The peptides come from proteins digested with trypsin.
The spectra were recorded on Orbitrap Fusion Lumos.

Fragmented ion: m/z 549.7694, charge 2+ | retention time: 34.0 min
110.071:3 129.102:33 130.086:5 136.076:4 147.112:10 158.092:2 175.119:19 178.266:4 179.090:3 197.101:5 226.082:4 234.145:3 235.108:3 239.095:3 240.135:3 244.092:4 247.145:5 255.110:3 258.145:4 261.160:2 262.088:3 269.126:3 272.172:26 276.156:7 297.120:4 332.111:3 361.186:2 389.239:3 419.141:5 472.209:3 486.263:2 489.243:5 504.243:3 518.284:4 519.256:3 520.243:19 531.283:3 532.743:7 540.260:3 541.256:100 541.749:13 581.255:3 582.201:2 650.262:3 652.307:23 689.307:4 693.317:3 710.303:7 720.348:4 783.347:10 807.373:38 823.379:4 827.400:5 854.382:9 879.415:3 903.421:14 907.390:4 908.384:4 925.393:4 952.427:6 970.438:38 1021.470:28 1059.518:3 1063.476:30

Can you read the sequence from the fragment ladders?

The precursor ion at m/z 549.7694 carries charge 2+, so its neutral mass is 1097.524 Da.

y ions, from the C-terminus, starting at water plus a proton (19.018):
y1 147.112: +128.094 = K
y2 276.156: +129.044 = E
y3 389.239: +113.083 = L/I
y4 518.284: +129.045 = E
y6 720.348: +202.064 = a mass that would fit A + M, or D + S
y7 807.373: +87.025 = S
y8 970.438: +163.065 = Y
Whole peptide (MH+) minus the last y ion: 128.09 = K

The b ladder begins at 1.007 (a proton) and is read from the N-terminus:
b ion 581.255: +580.248 = an unread stretch
b ion 710.303: +129.048 = E
b ion 823.379: +113.076 = L/I
b ion 952.427: +129.048 = E
Subtracting water and the last b ion from MH+: 128.09 = K

The steps fix KYS[202.064]ELEK, where a mass stands for residues that they leave open. L = Leu or Ile.

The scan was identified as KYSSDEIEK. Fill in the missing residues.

202.064 = SD (calculated 202.059)
Calculated mass 1097.524 Da; observed 1097.524 Da.

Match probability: 0.99
Identified fragments: 129.102 -> y1-H2O, 130.086 -> y1-NH3, 136.076 -> Y immonium, 147.112 -> y1, 258.145 -> y2-H2O, 276.156 -> y2, 332.111 -> int(SDE), 361.186 -> b3-H2O, 389.239 -> y3, 419.141 -> int(SSDE), 518.284 -> y4, 541.256 -> parent-NH3(2+), 581.255 -> b5, 710.303 -> b6, 720.348 -> y6, 807.373 -> y7, 823.379 -> b7, 952.427 -> b8, 970.438 -> y8
Apparently also in the isolation window: ENAMYQEGR (2+, m/z 549.24): 175.119 -> y1, 244.092 -> b2, 489.243 -> y4, 652.307 -> y5, 783.347 -> y6, 854.382 -> y7